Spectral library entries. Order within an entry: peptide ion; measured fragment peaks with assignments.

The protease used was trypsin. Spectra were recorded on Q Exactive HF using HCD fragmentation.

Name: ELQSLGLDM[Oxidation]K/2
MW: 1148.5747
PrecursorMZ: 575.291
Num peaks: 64
101.071 34 immonium Q
115.050 18
120.081 21
129.066 21
129.102 32 y(1)-H2O
132.076 6
136.076 100
138.054 25
147.112 17 y(1)
157.060 7
169.133 7
171.112 22
173.128 8
174.087 7
175.119 30
187.144 6
197.129 35
199.108 8
201.122 8
206.044 24
210.025 7
215.139 61 a(2)
219.079 8
225.124 30 b(2)-H2O
230.150 7 y(2)-CH4SO
233.091 35
242.149 7
243.132 8 b(2)
250.120 6
261.088 15
278.113 9
283.143 19
294.147 33 y(2)
294.181 10
302.065 13
302.107 31
345.174 6 y(3)-CH4SO
353.182 40 b(3)-H2O
361.188 18
372.224 7
409.175 10 y(3)
422.200 30
440.212 8 b(4)-H2O
445.223 9 y(8)-H2O(2+)
474.748 22
498.256 23
515.283 36 y(5)-CH4SO
522.262 7 y(4)
579.281 66 y(5)
624.283 9
692.360 17 y(6)
715.396 19 y(7)-CH4SO
718.323 16
723.372 22
744.304 56
746.318 26
752.370 9
779.397 41 y(7)
859.462 10
889.435 6 y(8)-H2O
890.431 20 y(8)-NH3
904.362 7
907.451 8 y(8)
948.485 25
Reliability: probable, 90%

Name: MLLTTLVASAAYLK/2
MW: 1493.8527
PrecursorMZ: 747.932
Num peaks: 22
114.050 8
120.081 11
163.336 8
187.144 44 int. LT-CO
205.457 9
215.139 13 int. LT
217.136 67 a(2)
235.820 11
245.132 100 b(2)
260.193 10 y(2)
302.083 69
369.326 9
396.412 8
423.257 11 y(3)
441.251 9 b(4)-H2O
445.649 9
457.283 8
723.401 21 y(7)
822.473 47 y(8)
935.535 11
1036.599 14 y(10)
1137.648 44 y(11)
Reliability: confident, 99%

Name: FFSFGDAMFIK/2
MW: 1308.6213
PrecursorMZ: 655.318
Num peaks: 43
101.816 2
103.055 2
106.609 2
120.081 100 immonium F
130.086 3 y(1)-NH3
147.112 9 y(1)
155.118 2
159.076 12 int. DA-CO
173.128 12
187.072 3 int. DA
201.124 5
207.112 5 int. FS-CO
213.160 2
223.970 2
235.108 3 int. FS
260.196 4 y(2)
267.149 67 a(2)
274.100 2
295.144 20 b(2)
302.089 23
312.227 4
364.164 4 b(3)-H2O
382.177 8 b(3)
400.693 2
407.264 8 y(3)
503.319 5
522.198 3
609.234 2
609.339 9 y(5)
616.403 3
754.293 3
763.471 5
781.394 18 y(7)
787.085 3
835.507 4
921.539 5
922.542 15
928.458 12 y(8)
1015.495 38 y(9)
1107.588 4
1108.608 8
1162.554 5 y(10)
1195.661 2
Reliability: confident, 99%

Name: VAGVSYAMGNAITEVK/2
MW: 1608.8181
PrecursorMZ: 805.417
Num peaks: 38
108.315 4
129.102 34 y(1)-H2O
143.118 17 a(2)
147.113 6 y(1)
157.098 7 int. GV
171.112 29 b(2)
173.741 4
228.134 100 b(3)
244.129 15 int. GVS
246.181 9 y(2)
251.104 5 int. SY
297.154 17
299.208 77 a(4)
302.071 19
302.113 9
315.166 6 int. AGVS
327.202 19 b(4)
396.223 4 b(5)-H2O
403.195 7
414.234 6 b(5)
460.218 22
476.272 37 y(4)
478.226 4
531.256 7
549.270 5
577.292 4 b(6)
589.359 9 y(5)
648.337 4 b(7)
660.396 6 y(6)
666.196 4
724.248 4
774.430 6 y(7)
831.455 62 y(8)
962.501 59 y(9)
1033.539 62 y(10)
1196.608 41 y(11)
1283.629 95 y(12)
1439.710 5 y(14)
Reliability: confident, 99%

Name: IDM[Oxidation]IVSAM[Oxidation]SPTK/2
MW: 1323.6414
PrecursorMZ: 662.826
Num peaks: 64
110.071 9
127.051 10
129.103 26 y(1)-H2O
130.086 9 y(1)-NH3
136.076 26
147.113 35 y(1)
173.129 66
178.054 9
182.068 7
183.149 28
190.065 8
201.123 34 a(2)
209.103 15
209.396 58
210.026 100
211.144 34
218.059 53
229.118 10 b(2)
233.132 9
263.070 23
288.154 10
298.174 24
302.094 32
303.148 11
314.171 7
317.139 6
331.145 48
332.192 10
343.234 35
345.211 7 y(3)
354.156 9
376.153 86 b(3)
386.179 8
397.243 7
402.186 7
418.266 14
432.241 10 y(4)
443.237 9
476.272 6
489.239 8 b(4)
502.848 6
506.287 8
526.239 9
630.824 14 parent-CH4SO(2+)
644.323 57
645.304 14
650.317 9 y(6)
673.345 10
694.821 69
708.360 40
712.353 9
737.355 74 y(7)
744.357 42
772.417 9 y(8)-CH4SO
836.417 86 y(8)
849.412 11
892.942 12
903.453 13
904.466 29
949.502 28 y(9)
974.501 16
975.509 52
976.487 13
1088.564 10
Reliability: confident, 99%

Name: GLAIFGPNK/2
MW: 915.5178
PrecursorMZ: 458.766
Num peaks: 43
112.908 2
120.081 8 immonium F
127.087 2 int. GP-CO
128.244 2
129.102 13 y(1)-H2O
130.086 2 y(1)-NH3
136.076 4
143.118 100 a(2)
147.113 3 y(1)
155.082 2 int. GP
157.134 28 int. LA-CO
168.837 2
171.113 67 b(2)
173.128 2
175.119 2
185.129 9 int. LA
197.128 8
199.180 3
212.103 6 int. PN
220.450 2
226.119 2
242.150 64 b(3)
245.185 2
261.155 6 y(2)
302.096 13
323.171 2
327.240 8 a(4)
340.198 2 y(3)-H2O
341.185 7 y(3)-NH3
355.235 3 b(4)
358.208 24 y(3)
380.195 3
389.219 6 int. AIFG
398.206 4 y(4)-NH3
415.230 48 y(4)
449.762 3 parent-H2O(2+)
527.257 2
545.271 3 y(5)-NH3
562.298 88 y(5)
562.398 3
675.383 35 y(6)
717.481 2
746.420 64 y(7)
Reliability: confident, 99%